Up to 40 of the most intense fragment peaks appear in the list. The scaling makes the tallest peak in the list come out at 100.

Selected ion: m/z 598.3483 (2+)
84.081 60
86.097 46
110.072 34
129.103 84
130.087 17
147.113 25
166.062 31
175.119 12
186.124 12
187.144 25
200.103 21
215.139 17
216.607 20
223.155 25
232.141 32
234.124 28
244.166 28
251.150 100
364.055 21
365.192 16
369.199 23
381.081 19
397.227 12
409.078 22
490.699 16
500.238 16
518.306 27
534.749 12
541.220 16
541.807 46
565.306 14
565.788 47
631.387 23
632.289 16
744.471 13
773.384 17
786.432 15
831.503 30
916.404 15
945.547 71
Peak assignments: {"84.081": "imm K-NH3", "86.097": "imm L/I", "110.072": "imm H", "175.119": "y1", "186.124": "internal-KG", "223.155": "a2", "232.141": "y2", "251.150": "b2", "365.192": "b3", "518.306": "y5", "541.807": "y10 2+", "565.306": "b5", "631.387": "y6", "744.471": "y7", "831.503": "y8", "945.547": "y9"}
Match: LHNSLIGTKGR
Confidence: 99%
Could also be: none in contention
Monoisotopic mass: 1194.6833 Da; Explained intensity: 50%; Bond coverage: 8 of 10; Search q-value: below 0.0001; Protein's organism: Mus musculus; Precursor neutral mass: 1194.682 Da

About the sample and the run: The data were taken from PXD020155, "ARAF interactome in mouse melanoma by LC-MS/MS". Sample species: Mus musculus. The sample: strain: NRAS-mutated mouse melanoma cells; material: cultured melanoma cells; medium: HAM F-12 with 10% fetal bovine serum; extract: anti-ARAF immunoprecipitation, on-bead tryptic digest. The digestion used trypsin. Instrument: Q Exactive HF-X (fragmentation by HCD).